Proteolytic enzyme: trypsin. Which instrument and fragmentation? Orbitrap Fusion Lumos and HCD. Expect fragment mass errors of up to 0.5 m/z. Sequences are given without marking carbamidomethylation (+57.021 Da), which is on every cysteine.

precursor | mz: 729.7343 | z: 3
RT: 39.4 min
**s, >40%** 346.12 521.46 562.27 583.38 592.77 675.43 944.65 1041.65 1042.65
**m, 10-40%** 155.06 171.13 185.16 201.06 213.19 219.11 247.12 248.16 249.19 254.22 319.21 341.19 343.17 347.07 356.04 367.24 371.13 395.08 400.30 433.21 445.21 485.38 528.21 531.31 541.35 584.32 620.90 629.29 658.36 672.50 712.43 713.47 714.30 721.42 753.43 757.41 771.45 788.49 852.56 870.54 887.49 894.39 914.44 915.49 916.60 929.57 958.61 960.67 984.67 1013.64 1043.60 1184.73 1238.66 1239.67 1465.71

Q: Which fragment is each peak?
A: 433.21 [y4]; 562.27 [y5 +E]; 675.43 [y6 +L]; 788.49 [y7 +I]; 395.08 [y7(2+)]; 887.49 [y8 +V]; 944.65 [y9 +G]; 1041.65 [y10 +P]; 521.46 [y10(2+)]; 213.19 [b2 +VI]; 771.45 [b7]; 870.54 [b8 +V]; 757.41 [b14(2+)]; 658.36 [y6-NH3]; 929.57 [y17-H2O(2+)]; 753.43 [b7-H2O]; 852.56 [b8-H2O]; 185.16 [a2]; 1042.65 [y10 13C]

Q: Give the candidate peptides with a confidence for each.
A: VIVDQDTVLYPGVILEGQTK
ID confidence: confident, 99%

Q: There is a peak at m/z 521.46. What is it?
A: m/z 521.46 is due to y10(2+), that is, the last 10 residues (PGVILEGQTK), charge 2+.